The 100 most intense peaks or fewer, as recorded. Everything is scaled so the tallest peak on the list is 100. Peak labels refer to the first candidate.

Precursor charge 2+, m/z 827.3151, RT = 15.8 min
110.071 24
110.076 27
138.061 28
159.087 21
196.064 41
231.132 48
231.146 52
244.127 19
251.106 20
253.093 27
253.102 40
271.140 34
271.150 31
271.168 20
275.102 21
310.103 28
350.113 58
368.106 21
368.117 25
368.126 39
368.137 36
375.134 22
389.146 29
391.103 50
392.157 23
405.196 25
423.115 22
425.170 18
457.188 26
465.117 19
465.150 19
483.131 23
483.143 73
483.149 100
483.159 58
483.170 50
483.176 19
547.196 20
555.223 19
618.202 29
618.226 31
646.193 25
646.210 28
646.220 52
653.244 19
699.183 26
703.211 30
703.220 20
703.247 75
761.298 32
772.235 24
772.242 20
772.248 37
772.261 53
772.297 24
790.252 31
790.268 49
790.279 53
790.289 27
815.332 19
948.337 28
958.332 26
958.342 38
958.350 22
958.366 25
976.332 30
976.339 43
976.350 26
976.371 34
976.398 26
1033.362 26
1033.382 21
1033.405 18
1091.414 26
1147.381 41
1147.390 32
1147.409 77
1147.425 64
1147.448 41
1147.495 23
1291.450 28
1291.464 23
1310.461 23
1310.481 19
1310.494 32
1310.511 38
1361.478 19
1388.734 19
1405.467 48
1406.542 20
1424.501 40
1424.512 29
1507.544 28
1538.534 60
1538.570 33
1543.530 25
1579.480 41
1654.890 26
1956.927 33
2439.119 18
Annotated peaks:
b3: 368.117
b4: 483.149
b5: 646.210
b6: 703.220
b7: 790.268
b8: 976.339
b9: 1033.362
b10: 1147.409
b11: 1310.461
b12: 1424.512
b13: 1538.570
y12-NH3: 1406.542
y13-NH3++: 761.298
b3-H2O: 350.113
b7-H2O: 772.248
b8-H2O: 958.332
NYN internal: 392.157
immonium H: 110.071
Sequence: DDHDYGSWGNYNNP
Conf.: 99%
Elemental formula: C71H88N20O27
Calculated mass: 1652.6128 Da
Error: +1.7 ppm
Share of listed intensity explained: 21%
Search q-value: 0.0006
Protein: Prostate androgen-regulated mucin-like protein 1 (PARM1, Q6UWI2)
Position in protein: 292-305
Species: Homo sapiens

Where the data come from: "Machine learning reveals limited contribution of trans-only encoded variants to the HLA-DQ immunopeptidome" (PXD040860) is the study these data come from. Species: Homo sapiens. Sample conditions: run type: fraction series; strain: IHW09090; material: HLA-homozygous B lymphoblastoid cells; medium: RPMI with 15% fetal bovine serum and sodium pyruvate; extract: HLA-DQ-bound peptides (SPVL3 antibody affinity eluate); fraction: RP-HPLC fraction 19. The experiment did not involve protease digestion of the sample. The instrument in this experiment was TripleTOF 5600.